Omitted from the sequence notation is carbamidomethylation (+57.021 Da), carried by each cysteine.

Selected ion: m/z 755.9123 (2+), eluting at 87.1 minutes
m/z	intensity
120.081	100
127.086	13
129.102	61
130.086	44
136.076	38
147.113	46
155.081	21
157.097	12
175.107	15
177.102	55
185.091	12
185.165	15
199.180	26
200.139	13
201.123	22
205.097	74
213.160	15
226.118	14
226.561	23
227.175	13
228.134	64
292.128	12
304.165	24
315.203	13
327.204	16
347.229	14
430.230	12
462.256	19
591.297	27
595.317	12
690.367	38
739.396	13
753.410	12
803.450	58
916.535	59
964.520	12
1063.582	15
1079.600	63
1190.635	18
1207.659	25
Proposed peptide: GFVQYIIVEDSIK (prob. 99%)
PTMs: none; Elemental formula: C71H111N15O21; Calculated mass: 1509.8079 Da; Error: +1.4 ppm; Matched intensity: 81%; Backbone bonds with an ion: 10 of 12; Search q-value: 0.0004; Measured neutral mass: 1509.810 Da; Stretches of unproven order: G1-F2, S11-I12
Peak annotations:
120.081  imm F
205.097  b2
228.134  int(VQ)
1079.600  y9
129.102  y1-H2O
916.535  y8
803.450  y7
177.102  a2
147.113  y1
130.086  y1-NH3
136.076  imm Y
690.367  y6
591.297  y5
199.180  int(II-CO)
1207.659  y10
304.165  b3
201.123  int(SI)
462.256  y4
1190.635  y10-NH3
213.160  int(IV)
185.165  int(IV-CO)
347.229  y3
200.139  int(VQ-CO)
227.175  int(II)
292.128  int(QY)

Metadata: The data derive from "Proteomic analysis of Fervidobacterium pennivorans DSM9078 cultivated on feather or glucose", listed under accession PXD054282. organism=Fervidobacterium pennivorans DSM 9078. Sample conditions: strain: DSM 9078; genome: CP003260. The protein sample was treated with trypsin for digestion. The measurements were made on Orbitrap Exploris 480.